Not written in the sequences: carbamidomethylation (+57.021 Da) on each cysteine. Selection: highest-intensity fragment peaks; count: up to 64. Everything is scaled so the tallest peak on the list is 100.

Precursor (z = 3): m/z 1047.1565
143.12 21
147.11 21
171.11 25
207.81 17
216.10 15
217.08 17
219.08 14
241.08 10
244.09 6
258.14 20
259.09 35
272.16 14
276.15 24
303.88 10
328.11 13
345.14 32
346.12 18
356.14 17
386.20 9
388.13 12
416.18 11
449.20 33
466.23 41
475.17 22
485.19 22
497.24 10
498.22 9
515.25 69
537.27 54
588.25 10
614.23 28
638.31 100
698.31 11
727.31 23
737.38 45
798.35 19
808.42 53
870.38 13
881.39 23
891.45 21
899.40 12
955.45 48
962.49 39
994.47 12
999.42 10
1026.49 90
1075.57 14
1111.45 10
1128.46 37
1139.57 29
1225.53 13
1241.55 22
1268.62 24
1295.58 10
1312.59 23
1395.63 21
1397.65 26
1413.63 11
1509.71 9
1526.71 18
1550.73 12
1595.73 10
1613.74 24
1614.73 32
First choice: AVTNEPEEEELATLSEEEIAM(+15.99)AVTAW(+3.99)EK
Match confidence: 0.90
Modifications: oxidation on M21 and oxidation to kynurenine on W26 | Chemical formula: C133H211N31O54S | Error: +1.2 ppm | Matched intensity: 89% | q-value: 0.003 | From protein: Methionine--tRNA ligase, cytoplasmic (MARS1, P56192) | Location: 215-242 | Precursor neutral mass: 3138.448 Da
Fragment assignments: y1 = 147.11 | y2 = 276.15 | y3 = 466.23 | y4 = 537.27 | y5 = 638.31 | y6 = 737.38 | y7 = 808.42 | y8 = 955.45 | y9 = 1026.49 | y10 = 1139.57 | y11 = 1268.62 | y12 = 1397.65 | b2 = 171.11 | b3 = 272.16 | b4 = 386.20 | b5 = 515.25 | b8 = 870.38 | b9 = 999.42 | b10 = 1128.46 | b11 = 1241.55 | b12 = 1312.59 | b13 = 1413.63 | b14 = 1526.71 | b15 = 1613.74 | y2-18 = 258.14 | y3-17 = 449.20 | y8-64 = 891.45 | y9-64 = 962.49 | y10-64 = 1075.57 | b5-18 = 497.24 | b5-17 = 498.22 | b10-17 = 1111.45 | b13-18 = 1395.63 | b15-18 = 1595.73 | a2 = 143.12 | TN internal = 216.10 | SE internal = 217.08 | AM(+15.99) internal = 219.08 | EE-18 internal = 241.08 | NE internal = 244.09 | EE internal = 259.09 | SEE-18 internal = 328.11 | TNE internal = 345.14 | SEE internal = 346.12 | EPE internal = 356.14 | EEE internal = 388.13 | SEEE internal = 475.17 | EPEE internal = 485.19 | PEEEE internal = 614.23 | PEEEEL internal = 727.31 | b15 iso1 = 1614.73

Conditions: Material from Homo sapiens was analysed. The sample: material: right atrium biopsy; clinical group: mitral valve regurgitation; fraction: 11. Digestion protease: trypsin. Run on Q Exactive, fragmented with HCD.